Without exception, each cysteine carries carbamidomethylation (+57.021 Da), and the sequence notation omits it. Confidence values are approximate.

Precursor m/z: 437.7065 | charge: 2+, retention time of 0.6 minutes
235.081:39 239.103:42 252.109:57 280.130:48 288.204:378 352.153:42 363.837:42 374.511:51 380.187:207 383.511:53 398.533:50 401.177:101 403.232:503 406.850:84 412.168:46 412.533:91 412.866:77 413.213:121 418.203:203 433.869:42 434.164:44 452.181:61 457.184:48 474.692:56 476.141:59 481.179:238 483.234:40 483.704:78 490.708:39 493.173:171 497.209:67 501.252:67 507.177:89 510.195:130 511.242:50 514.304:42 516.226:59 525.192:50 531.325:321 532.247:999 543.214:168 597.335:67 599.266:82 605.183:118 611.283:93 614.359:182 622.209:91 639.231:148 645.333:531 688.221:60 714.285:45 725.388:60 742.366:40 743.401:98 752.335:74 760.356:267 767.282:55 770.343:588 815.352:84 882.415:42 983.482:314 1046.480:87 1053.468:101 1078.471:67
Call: NDLNQDR, near certain, 98%
Chemical formula: C33H55N13O15
Precursor mass error: +5.0 ppm
Cleavages seen: 4 of 6
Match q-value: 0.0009
Protein match: Outer membrane receptor proteins, mostly Fe transport (SAMN05444388_101457, A0A1M5GKQ4)
Protein positions: 492-498
Organism: Flavobacterium johnsoniae
Neutral mass: 873.398 Da
Assignments: 401.18 y3-NH3, 418.20 y3, 532.25 y4, 645.33 y5, 760.36 y6

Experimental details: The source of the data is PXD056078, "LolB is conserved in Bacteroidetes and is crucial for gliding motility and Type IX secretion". Species of origin: Flavobacterium johnsoniae. Proteolysis was carried out with trypsin. Mass spectrometer: timsTOF Pro.